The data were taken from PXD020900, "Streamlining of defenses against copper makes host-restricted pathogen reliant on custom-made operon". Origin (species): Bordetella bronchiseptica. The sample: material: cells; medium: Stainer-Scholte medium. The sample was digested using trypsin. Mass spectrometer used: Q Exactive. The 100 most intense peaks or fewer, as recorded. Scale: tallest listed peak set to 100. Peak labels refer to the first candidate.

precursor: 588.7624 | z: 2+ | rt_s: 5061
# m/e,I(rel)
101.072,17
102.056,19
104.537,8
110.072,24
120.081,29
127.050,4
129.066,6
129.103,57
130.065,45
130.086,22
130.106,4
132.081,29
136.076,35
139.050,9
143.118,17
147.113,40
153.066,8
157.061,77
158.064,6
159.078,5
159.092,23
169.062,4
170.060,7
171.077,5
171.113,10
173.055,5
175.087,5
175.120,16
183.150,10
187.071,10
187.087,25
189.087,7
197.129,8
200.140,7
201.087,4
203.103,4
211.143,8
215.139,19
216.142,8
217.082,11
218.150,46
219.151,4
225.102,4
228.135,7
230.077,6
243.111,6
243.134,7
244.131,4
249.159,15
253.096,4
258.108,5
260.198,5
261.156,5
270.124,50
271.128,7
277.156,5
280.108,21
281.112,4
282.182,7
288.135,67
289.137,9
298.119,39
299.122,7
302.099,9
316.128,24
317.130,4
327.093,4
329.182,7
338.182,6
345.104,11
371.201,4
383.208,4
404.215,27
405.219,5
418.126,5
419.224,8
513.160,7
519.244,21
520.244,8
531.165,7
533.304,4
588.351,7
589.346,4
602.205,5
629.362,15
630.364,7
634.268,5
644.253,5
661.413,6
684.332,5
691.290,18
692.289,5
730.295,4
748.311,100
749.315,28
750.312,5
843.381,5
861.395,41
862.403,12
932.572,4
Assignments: 102.056 -> a1, 129.103 -> y1-H2O, 130.086 -> y1-NH3, 130.106 -> y1-H2O 13C, 147.113 -> y1, 159.092 -> imm W, 200.140 -> y2-H2O, 218.150 -> y2, 219.151 -> y2 13C, 228.135 -> internal LGG, 230.077 -> internal GGD, 258.108 -> internal GEA, 288.135 -> a2, 289.137 -> a2 13C, 298.119 -> b2-H2O, 299.122 -> b2-H2O 13C, 302.099 -> internal DGE, 316.128 -> b2, 317.130 -> b2 13C, 329.182 -> y3-H2O, 345.104 -> internal GGDD, 404.215 -> y4, 405.219 -> y4 13C, 519.244 -> y5, 520.244 -> y5 13C, 634.268 -> y6, 691.290 -> y7, 692.289 -> y7 13C, 730.295 -> y8-H2O, 748.311 -> y8, 749.315 -> y8 13C, 750.312 -> y8 13C2, 843.381 -> y9-H2O, 861.395 -> y9, 862.403 -> y9 13C
Sequence: EWLGGDDGEAK
Probability correct: 0.99
Other candidates: nothing close
PTMs: none
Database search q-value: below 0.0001
Protein: Methionine--tRNA ligase (metG, Q7WP45)
Protein positions: 226-236